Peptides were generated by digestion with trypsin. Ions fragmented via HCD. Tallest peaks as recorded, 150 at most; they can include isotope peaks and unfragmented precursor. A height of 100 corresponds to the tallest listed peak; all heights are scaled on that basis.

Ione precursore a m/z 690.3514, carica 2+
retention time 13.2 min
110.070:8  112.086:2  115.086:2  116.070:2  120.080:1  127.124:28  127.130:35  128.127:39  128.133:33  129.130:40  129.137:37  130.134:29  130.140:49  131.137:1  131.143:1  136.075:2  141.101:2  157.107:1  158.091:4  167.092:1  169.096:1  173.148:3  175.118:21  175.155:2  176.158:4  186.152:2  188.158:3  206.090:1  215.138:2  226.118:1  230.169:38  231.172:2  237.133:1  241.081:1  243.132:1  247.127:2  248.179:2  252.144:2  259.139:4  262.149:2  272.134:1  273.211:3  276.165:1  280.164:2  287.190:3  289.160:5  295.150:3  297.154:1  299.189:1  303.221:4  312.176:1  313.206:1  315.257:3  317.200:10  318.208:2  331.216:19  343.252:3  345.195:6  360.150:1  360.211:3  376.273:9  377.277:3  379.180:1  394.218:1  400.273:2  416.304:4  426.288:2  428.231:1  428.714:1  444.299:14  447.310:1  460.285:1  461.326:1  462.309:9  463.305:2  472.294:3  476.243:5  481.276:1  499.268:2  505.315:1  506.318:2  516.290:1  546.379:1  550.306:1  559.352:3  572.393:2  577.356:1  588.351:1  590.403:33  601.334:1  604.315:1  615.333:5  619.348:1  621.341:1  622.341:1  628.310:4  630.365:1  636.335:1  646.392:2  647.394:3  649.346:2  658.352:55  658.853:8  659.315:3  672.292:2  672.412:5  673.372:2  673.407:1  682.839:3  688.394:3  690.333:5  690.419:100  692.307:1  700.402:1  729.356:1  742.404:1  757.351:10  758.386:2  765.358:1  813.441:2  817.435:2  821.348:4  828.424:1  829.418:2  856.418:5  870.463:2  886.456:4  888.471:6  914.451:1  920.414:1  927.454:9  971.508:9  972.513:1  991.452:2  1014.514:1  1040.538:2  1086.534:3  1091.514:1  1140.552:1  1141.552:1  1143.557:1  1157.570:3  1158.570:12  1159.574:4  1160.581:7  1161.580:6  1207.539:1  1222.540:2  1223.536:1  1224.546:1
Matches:
#1 (+229.16)-DM(+15.99)AEEVAITR (confidence 99%)
Molecular formula: C54[13C]4H99N14[15N]O21S | Precursor mass error: -6.0 ppm | Matched intensity: 56% | Bonds covered: 9 of 9 | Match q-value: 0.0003 | Precursor neutral mass: 1378.688 Da | Order taken from the database: none
Identified fragments:
* 175.118 = y1
* 276.165 = y2
* 460.285 = y4
* 559.352 = y5
* 688.394 = y6
* 817.435 = y7
* 888.471 = y8
* 345.195 = b1
* 692.307 = b4
* 821.348 = b5
* 920.414 = b6
* 991.452 = b7
* 157.107 = y1-H2O
* 158.091 = y1-NH3
* 259.139 = y2-NH3
* 870.463 = y8-H2O
* 971.508 = y9-CH4SO
* 428.231 = b2-CH4SO
* 499.268 = b3-CH4SO
* 628.310 = b4-CH4SO
* 757.351 = b5-CH4SO
* 856.418 = b6-CH4SO
* 927.454 = b7-CH4SO
* 1040.538 = b8-CH4SO
* 1086.534 = b8-H2O
* 317.200 = a1
* 658.352 = prec-CH4SO 2+
* 112.086 = Imm-R-NH3
* 230.169 = whole tag
* 127.124 = reporter ion
* 127.130 = reporter ion
* 128.127 = reporter ion
* 128.133 = reporter ion
* 129.130 = reporter ion
* 129.137 = reporter ion
* 130.134 = reporter ion
* 130.140 = reporter ion
* 131.137 = reporter ion
* 131.143 = reporter ion
* 231.172 = whole tag M+1
* 658.853 = prec-CH4SO 2+ M+1
* 972.513 = y9-CH4SO M+1